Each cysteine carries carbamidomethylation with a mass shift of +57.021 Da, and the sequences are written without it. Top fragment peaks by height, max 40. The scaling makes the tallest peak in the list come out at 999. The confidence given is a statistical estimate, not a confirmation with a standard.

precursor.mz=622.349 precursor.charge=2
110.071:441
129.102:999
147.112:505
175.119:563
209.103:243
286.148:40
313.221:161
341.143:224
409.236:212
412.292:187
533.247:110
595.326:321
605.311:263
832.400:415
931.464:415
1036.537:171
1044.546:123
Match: KAIVAEVN(+0.98)EAAK
Estimated probability: 85%
Next best: something unlisted, probability 15%
Mods: deamidation on N8; Share of listed intensity explained: 54%; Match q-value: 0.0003
Assignments:
147.112: y1
533.247: y5
832.400: y8
931.464: y9
1044.546: y10
313.221: b3
412.292: b4
129.102: y1-18

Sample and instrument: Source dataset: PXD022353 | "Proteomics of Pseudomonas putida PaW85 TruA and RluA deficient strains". The sample comes from Pseudomonas putida KT2440. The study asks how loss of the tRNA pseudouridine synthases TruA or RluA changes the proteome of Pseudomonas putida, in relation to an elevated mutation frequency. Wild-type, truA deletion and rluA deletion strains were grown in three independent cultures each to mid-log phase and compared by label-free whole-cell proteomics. Experimental condition: strain: PaW85 (KT2440 isogenic); material: whole cells; genotype: truA deletion; medium: M9 glucose + casamino acids; time: mid-log phase. Proteins were digested with trypsin. Acquisition was done on LTQ Orbitrap XL.